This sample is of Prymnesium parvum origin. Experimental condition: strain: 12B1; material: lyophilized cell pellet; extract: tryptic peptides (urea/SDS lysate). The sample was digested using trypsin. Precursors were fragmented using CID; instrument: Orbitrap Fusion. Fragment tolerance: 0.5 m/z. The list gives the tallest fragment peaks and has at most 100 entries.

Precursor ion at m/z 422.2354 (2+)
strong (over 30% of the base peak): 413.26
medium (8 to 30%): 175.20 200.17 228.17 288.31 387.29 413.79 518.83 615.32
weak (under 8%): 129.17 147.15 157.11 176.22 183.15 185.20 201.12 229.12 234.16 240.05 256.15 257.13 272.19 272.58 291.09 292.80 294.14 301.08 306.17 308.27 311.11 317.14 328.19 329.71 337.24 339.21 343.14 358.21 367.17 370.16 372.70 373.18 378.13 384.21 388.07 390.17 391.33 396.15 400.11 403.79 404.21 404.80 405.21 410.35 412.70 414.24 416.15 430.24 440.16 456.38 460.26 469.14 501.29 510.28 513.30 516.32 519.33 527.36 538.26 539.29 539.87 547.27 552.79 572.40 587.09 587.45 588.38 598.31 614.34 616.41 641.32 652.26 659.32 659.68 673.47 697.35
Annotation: 175.20 is y1, 185.20 is b2, 228.17 is a3, 272.19 is y2, 396.15 is b5-H2O, 413.26 is p-H2O 2+, 430.24 is y4, 659.32 is y7
Proposed sequence: ALASASAPR
ID confidence: 60%
Other candidates: AEAAAAALR (confidence 40%)
Another sequence also explains some of the peaks.